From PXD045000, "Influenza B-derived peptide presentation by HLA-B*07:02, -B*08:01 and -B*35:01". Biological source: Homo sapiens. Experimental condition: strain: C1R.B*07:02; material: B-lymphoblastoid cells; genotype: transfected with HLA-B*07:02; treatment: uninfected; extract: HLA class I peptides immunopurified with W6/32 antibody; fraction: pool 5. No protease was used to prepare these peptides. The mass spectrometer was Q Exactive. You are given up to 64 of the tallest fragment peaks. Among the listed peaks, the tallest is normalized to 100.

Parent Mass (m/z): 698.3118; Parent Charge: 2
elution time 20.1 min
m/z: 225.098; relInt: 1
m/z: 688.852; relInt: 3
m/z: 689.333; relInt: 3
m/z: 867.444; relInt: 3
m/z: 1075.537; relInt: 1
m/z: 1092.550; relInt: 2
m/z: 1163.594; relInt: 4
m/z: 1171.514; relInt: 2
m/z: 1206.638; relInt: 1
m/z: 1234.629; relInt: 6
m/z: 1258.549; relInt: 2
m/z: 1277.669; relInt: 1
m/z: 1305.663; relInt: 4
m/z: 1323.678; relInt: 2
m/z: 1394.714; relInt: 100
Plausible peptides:
1) HSYTSSAEAEASR [weak, 60%]
Matched peaks:
225.098	b2
1171.514	y11
1258.549	y12